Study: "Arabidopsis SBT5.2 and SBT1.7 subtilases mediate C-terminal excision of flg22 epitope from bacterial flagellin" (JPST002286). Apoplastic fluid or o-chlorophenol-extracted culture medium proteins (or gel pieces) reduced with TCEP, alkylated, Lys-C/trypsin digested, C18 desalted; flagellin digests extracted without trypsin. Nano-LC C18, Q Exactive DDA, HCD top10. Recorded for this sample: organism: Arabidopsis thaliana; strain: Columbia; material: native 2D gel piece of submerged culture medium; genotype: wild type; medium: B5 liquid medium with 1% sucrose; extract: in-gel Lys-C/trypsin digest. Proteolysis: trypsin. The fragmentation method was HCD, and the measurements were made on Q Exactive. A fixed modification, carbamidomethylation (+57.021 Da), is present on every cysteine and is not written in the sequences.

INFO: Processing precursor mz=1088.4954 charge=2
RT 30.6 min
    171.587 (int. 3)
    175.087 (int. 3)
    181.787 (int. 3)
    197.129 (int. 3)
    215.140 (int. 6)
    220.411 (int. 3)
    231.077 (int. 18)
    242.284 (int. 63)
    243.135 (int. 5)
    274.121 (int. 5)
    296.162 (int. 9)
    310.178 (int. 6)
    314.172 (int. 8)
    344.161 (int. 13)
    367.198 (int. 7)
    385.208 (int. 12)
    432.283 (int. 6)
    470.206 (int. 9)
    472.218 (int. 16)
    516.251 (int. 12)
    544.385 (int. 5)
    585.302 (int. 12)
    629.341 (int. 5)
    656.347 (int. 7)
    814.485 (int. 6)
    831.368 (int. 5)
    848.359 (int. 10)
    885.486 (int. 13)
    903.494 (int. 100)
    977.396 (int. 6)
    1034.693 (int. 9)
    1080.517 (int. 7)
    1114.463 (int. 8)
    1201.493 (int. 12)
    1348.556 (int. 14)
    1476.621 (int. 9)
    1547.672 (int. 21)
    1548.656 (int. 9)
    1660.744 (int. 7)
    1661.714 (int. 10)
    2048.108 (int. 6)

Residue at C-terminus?
The residue is lysine (K).

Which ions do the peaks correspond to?
310.178 y2 +YK, 470.206 y3 +C, 848.359 y7, 977.396 y8 +E, 1114.463 y9 +H, 1201.493 y10 +S, 1348.556 y11 +F, 1476.621 y12 +Q, 1547.672 y13 +A, 1660.744 y14 +L, 243.135 b2 +EI, 314.172 b3 +A, 385.208 b4 +A, 516.251 b5 +M, 629.341 b6 +L, 296.162 b3-H2O, 367.198 b4-H2O, 215.140 a2, 274.121 internal AAM

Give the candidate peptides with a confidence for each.
EIAAMLAQFSHESGSFCYK
Estimated probability: 99%

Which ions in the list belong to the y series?
y2, y3, y7, y8, y9, y10, y11, y12, y13 and y14.

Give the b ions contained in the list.
b2, b3, b4, b5 and b6.